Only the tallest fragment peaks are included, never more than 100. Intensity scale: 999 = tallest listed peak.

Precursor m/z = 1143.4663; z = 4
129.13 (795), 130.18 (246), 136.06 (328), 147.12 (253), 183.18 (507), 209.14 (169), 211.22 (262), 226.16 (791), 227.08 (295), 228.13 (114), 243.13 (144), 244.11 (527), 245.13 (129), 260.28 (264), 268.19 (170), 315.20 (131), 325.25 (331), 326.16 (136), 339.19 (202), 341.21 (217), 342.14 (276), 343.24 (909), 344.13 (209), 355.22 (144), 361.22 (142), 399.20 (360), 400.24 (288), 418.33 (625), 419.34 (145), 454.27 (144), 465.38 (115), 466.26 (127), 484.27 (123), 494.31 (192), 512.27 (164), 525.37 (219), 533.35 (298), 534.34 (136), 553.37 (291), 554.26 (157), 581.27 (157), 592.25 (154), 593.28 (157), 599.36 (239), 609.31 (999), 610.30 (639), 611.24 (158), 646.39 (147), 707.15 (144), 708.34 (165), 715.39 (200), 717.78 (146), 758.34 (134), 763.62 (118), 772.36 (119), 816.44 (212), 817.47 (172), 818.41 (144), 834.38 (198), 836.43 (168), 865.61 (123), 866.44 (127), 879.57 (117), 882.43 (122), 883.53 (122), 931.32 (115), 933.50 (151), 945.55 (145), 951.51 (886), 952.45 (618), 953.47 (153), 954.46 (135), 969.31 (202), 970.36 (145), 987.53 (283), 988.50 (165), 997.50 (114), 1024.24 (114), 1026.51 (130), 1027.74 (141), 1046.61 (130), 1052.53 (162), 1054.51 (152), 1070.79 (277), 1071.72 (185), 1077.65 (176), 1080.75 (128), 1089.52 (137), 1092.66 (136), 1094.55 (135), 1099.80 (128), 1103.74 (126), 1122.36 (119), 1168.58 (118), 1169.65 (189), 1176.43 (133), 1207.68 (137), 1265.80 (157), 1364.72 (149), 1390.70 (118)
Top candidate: KDVPLGPEDPKEEDGS(+79.97)FDYS(+79.97)DEDNKPLQGS(+79.97)QTS(+79.97)LDGTIK
Match probability: 40%
Other candidates: KDVPLGPEDPKEEDGS(+79.97)FDYS(+79.97)DEDNKPLQGSQT(+79.97)S(+79.97)LDGTIK (30%); KDVPLGPEDPKEEDGS(+79.97)FDYS(+79.97)DEDNKPLQGS(+79.97)QT(+79.97)SLDGTIK (5%)
Precursor neutral mass: 4569.836 Da
Fragment ions (first sequence): y1-H2O 129.13 | immonium Y 136.06 | y1 147.12 | b2-H2O 226.16 | b2 244.11 | y2 260.28 | a3 315.20 | b3-H2O 325.25 | b3 343.24 | y3 361.22 | y4 418.33 | y4 isotope 419.34 | y5 533.35 | y5 isotope 534.34 | b5 553.37 | y6 646.39 | y7-H3PO4 715.39 | y8-H3PO4 816.44 | b8 836.43 | b9-H2O or y23+++ 933.50 | b9 951.51 | b9 isotope 952.45 | y19++ 1103.74 | y11-H3PO4 1168.58

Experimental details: Sample source (organism): Mus musculus. The measurements were made on Orbitrap Fusion Lumos. Low-resolution MS/MS; allow 0.5 m/z on fragment masses.